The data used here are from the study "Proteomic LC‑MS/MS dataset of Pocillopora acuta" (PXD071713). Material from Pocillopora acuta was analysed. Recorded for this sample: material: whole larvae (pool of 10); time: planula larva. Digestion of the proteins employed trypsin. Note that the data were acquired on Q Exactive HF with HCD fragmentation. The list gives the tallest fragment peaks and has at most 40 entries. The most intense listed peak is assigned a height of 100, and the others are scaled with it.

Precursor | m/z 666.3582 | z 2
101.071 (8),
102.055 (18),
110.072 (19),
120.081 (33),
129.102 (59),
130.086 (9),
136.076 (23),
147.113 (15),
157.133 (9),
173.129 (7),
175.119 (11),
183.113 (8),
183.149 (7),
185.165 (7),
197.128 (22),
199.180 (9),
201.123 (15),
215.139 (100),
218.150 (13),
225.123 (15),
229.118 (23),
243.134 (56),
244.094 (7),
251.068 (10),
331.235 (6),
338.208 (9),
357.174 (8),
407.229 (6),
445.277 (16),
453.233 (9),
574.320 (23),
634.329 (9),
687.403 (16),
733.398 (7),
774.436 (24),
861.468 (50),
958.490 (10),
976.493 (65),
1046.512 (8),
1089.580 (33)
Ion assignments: 102.055 is a1+ | 129.102 is y1-H2O+ | 130.086 is y1-NH3+ | 147.113 is y1+ | 201.123 is y2-NH3+ | 215.139 is a2+ | 218.150 is y2+ | 225.123 is b2-H2O+ | 229.118 is internal-LD | 243.134 is b2+ | 244.094 is internal-EN | 331.235 is y3+ | 338.208 is b3-H2O+ | 357.174 is internal-IEN | 445.277 is y4+ | 453.233 is b4-H2O+ | 574.320 is y5+ | 687.403 is y6+ | 774.436 is y7+ | 861.468 is y8+ | 958.490 is y9-H2O+ | 976.493 is y9+ | 1089.580 is y10+
Ranked matches:
1. ELLDSSIENLAK [99%]
PTMs: none; Elemental formula: C57H98N14O22; Theoretical neutral mass: 1330.6980 Da; Bond coverage: 10 of 11; Observed mass: 1330.702 Da